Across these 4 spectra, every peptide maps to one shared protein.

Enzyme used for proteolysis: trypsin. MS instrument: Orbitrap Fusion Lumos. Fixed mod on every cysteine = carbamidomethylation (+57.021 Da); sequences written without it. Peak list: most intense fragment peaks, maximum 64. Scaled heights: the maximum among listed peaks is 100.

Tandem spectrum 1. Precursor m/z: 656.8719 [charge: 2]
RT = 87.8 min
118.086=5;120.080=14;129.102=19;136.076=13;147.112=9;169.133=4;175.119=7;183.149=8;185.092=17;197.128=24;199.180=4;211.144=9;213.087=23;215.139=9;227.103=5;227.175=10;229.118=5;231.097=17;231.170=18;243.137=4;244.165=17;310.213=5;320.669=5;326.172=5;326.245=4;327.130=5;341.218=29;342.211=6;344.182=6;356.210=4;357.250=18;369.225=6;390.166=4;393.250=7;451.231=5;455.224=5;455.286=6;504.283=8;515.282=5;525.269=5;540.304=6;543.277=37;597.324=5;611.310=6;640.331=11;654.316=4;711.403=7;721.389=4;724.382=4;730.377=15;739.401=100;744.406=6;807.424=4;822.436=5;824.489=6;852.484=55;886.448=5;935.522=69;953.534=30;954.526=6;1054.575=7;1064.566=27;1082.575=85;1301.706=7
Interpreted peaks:
739.401,b7
1082.575,b10
935.522,b9-18
852.484,b8
543.277,b5
953.534,b9
1064.566,b10-18
197.128,internal PV
213.087,internal TE-18
231.170,y2
231.097,internal TE
640.331,b6
215.139,internal IT
1054.575,a10
711.403,a7
824.489,a8
540.304,internal PVITE
344.182,internal ITE
326.172,internal EPV
227.103,internal EP
229.118,internal LD
525.269,b5-18
310.213,internal PVI
118.086,y1
515.282,a5
320.669,b6(2+)
169.133,internal PV-28
721.389,b7-18
Interpretation: KLDGEPVITEIV
Posterior probability: 99%

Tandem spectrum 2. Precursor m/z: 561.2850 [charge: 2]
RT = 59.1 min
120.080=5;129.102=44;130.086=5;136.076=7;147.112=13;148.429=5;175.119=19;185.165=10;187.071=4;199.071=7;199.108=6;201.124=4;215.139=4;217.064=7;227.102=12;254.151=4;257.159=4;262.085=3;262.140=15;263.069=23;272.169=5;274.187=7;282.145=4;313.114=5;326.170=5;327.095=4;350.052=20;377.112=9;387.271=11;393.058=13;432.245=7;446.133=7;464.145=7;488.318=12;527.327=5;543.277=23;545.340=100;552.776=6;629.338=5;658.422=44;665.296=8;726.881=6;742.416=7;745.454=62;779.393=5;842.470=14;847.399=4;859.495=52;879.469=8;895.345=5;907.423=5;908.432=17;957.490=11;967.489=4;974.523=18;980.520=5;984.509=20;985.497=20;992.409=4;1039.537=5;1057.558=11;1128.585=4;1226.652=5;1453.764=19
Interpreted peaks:
545.340,y5
745.454,y7
859.495,y8
658.422,y6
263.069,b2
175.119,y1
974.523,y9
842.470,y8-17
488.318,y4
387.271,y3
957.490,y9-17
377.112,b3
446.133,b4-18
464.145,b4
199.071,b2-64
274.187,y2
552.776,precursor-17(2+)
313.114,b3-64
527.327,y5-18
257.159,y2-17
201.124,internal SL
215.139,internal TL
Interpretation: M[Oxidation]DNSLGTLVR
Posterior probability: 99%

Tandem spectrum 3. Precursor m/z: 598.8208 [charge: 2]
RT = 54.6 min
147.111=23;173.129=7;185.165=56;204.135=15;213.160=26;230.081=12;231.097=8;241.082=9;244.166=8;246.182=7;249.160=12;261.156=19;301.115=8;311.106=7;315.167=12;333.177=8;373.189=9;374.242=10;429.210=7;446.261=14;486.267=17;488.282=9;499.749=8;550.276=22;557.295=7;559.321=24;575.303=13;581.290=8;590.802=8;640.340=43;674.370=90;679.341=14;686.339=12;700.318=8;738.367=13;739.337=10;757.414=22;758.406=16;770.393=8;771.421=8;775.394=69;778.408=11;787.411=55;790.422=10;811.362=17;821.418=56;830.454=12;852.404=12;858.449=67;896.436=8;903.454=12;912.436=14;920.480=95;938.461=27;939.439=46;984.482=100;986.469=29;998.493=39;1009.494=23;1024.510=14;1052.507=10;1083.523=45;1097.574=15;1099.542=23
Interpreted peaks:
984.482,y8
920.480,y8-64
185.165,a2
821.418,y7
213.160,b2
147.111,y1
1097.574,y9
429.210,internal SNNL
246.182,y2
Interpretation: VLYM[Oxidation]SNNLVK
Posterior probability: 99%

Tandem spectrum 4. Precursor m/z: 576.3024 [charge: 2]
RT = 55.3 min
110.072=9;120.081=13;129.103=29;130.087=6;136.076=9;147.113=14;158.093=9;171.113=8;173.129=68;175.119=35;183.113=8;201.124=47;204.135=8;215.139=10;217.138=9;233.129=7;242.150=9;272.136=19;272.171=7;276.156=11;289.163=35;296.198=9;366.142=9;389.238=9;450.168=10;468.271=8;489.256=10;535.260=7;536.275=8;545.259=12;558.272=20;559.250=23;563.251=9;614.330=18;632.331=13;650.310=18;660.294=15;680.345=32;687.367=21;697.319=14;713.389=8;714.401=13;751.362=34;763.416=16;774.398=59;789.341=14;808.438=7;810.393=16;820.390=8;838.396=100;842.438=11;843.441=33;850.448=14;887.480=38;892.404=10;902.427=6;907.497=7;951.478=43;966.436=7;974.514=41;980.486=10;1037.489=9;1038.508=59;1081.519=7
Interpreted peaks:
838.396,y7
173.129,a2
774.398,y7-64
1038.508,y9
201.124,b2
951.478,y8
974.514,y9-64
887.480,y8-64
751.362,y6
129.103,y1-18
687.367,y6-64
650.310,y5
147.113,y1
276.156,y2
389.238,y3
296.198,b3-18
183.113,b2-18
820.390,y7-18
536.275,y4
130.087,y1-17
Interpretation: LSLSTNM[Oxidation]IEK
Posterior probability: 99%

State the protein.
Dynein axonemal light chain 1 (g.6666, A0A1B6FSZ3, Cuerna arida).

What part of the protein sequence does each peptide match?
MDNSLGTLVR (40-49), LSLSTNMIEK (53-62), VLYMSNNLVK (119-128), KLDGEPVITEIV (174-185).

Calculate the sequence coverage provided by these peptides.
They account for 42 of the protein's 185 residues (23%).